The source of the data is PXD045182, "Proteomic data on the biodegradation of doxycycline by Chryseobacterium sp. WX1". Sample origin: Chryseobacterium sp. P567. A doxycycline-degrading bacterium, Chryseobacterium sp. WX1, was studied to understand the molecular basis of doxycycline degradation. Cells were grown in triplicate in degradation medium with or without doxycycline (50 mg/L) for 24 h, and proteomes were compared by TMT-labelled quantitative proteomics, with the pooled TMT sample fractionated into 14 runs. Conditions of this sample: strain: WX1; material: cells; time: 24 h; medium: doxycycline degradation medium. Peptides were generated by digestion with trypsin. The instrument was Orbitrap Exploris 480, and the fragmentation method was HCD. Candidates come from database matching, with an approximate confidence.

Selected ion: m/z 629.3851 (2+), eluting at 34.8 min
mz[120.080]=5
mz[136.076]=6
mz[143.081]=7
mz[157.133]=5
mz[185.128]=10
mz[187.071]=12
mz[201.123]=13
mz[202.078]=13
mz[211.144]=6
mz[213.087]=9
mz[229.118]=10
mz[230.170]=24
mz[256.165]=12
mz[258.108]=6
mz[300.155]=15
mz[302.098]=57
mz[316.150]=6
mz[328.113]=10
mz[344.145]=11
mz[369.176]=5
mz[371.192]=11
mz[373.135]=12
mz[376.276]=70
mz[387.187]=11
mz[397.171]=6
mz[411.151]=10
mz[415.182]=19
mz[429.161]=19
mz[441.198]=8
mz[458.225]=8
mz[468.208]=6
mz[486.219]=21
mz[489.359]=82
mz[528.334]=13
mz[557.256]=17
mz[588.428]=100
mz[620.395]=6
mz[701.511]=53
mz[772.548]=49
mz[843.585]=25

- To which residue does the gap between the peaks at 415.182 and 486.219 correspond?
  They sit 71.037 apart, and that matches alanine (A) (residue mass 71.037).

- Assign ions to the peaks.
  y1 +K[TMT6plex] at 376.276; y2 +I at 489.359; y3 +V at 588.428; y4 +I at 701.511; y5 +A at 772.548; y6 +A at 843.585; b2 +AD at 187.071; b3 +D at 302.098; b4 +L at 415.182; b5 +A at 486.219; b6 +A at 557.256; b4-H2O at 397.171; b5-H2O at 468.208; a4 at 387.187; a5 at 458.225; internal AA at 143.081; internal LA-CO at 157.133; internal LA at 185.128; internal DL-CO at 201.123; internal DL at 229.118; internal LAA at 256.165; internal DLA at 300.155; internal DDL at 344.145; internal DLAA at 371.192; whole tag at 230.170

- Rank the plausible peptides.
  1. ADDLAAIVIK[TMT6plex] | 99%